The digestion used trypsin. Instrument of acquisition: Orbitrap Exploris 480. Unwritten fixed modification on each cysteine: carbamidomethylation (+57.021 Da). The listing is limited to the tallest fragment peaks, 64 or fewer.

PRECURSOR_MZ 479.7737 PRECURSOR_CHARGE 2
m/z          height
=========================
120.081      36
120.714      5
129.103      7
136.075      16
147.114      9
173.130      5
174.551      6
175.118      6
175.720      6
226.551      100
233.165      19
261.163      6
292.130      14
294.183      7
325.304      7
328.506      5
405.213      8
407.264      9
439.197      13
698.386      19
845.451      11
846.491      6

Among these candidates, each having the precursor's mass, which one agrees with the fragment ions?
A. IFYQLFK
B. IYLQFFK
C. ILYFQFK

Candidate A. For the b and y ions, the match counts are 6 for A, 3 for B and 3 for C.

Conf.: 99%
Ions assigned: 120.081 -> F immonium; 129.103 -> y(1)-H2O; 136.075 -> Y immonium; 147.114 -> y(1); 233.165 -> a(2); 261.163 -> b(2); 292.130 -> int YQ; 294.183 -> y(2); 405.213 -> int YQL; 407.264 -> y(3); 439.197 -> int FYQ; 698.386 -> y(5); 845.451 -> y(6)